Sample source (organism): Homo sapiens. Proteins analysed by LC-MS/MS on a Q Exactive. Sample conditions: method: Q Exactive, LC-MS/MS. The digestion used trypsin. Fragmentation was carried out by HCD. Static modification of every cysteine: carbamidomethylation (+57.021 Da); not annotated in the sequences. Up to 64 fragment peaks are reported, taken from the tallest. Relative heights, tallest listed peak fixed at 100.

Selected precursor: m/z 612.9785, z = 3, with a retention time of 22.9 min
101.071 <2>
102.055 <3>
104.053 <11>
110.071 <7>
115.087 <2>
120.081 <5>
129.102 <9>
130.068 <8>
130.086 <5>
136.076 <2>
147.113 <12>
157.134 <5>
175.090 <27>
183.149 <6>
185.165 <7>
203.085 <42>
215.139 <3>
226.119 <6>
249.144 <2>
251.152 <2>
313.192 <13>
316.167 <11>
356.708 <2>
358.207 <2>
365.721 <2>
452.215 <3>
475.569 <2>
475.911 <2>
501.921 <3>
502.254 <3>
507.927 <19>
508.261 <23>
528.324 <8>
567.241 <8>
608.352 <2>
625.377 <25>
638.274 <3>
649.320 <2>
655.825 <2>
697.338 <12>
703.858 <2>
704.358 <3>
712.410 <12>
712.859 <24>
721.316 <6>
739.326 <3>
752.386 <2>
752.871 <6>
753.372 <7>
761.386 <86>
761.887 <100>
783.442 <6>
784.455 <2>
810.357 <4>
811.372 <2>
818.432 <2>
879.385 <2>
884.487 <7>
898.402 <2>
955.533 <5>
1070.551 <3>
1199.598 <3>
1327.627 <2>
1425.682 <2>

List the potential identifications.
MALPPQEDATASPPRQK (confident, 99%)

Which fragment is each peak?
147.113 is y(1), 528.324 is y(4), 625.377 is y(5), 313.192 is y(5)^2, 712.410 is y(6), 356.708 is y(6)^2, 783.442 is y(7), 884.487 is y(8), 955.533 is y(9), 1070.551 is y(10), 1199.598 is y(11), 712.859 is y(13)^2, 761.386 is y(14)^2, 507.927 is y(14)^3, 203.085 is b(2), 316.167 is b(3), 129.102 is y(1)-H2O, 130.086 is y(1)-NH3, 608.352 is y(5)-NH3, 655.825 is y(12)-NH3^2, 703.858 is y(13)-H2O^2, 752.386 is y(14)-H2O^2, 752.871 is y(14)-NH3^2, 175.090 is a(2), 226.119 is internal PQ, 452.215 is internal PPQE, 567.241 is internal PPQED, 638.274 is internal PPQEDA, 101.071 is Q immonium, 102.055 is E immonium, 104.053 is M immonium, 508.261 is y(14)^3+i, 704.358 is y(13)-H2O^2+i, 753.372 is y(14)-NH3^2+i, 761.887 is y(14)^2+i